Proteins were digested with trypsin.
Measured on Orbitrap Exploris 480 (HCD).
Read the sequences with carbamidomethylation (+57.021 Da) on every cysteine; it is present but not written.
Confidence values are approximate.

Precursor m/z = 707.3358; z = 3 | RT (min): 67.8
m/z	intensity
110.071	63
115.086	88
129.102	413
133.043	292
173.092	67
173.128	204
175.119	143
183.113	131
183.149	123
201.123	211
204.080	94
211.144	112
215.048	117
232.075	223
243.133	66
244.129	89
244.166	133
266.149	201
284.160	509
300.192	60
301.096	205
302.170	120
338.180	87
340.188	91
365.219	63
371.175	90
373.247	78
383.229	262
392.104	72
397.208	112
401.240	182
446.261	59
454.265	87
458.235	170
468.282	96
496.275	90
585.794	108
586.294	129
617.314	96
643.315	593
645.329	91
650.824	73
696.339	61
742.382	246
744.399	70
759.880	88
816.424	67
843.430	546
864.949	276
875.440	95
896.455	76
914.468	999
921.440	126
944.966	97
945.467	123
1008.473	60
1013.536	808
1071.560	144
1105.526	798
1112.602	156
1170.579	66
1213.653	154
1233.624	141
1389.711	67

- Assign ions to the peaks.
  y1 at 175.119 | y2 at 338.180 | y7 at 921.440 | y8 at 1008.473 | y9 at 1105.526 | y10 at 1233.624 | y10^2 at 617.314 | y12 at 1389.711 | y13^2 at 759.880 | y14^2 at 816.424 | y15^2 at 864.949 | y16^2 at 944.966 | b2 at 232.075 | b3 at 392.104 | a2 at 204.080 | PLE internal at 340.188 | CPL internal at 371.175 | PLEG internal at 397.208 | PLEGV internal at 496.275 | imm C(cam) at 133.043 | y16^2 M+1 at 945.467

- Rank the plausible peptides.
  1. ACCPLEGVKPSPQQTEYR [99%]
Apparently also in the isolation window: VTTVVATVGQGPER (2+, m/z 707.39): b2 at 201.123 | b3 at 302.170 | b4 at 401.240 | y4 at 458.235 | y5 at 586.294 | y6 at 643.315 | y7 at 742.382 | y8 at 843.430 | y9 at 914.468 | y10 at 1013.536 | y11 at 1112.602 | y12 at 1213.653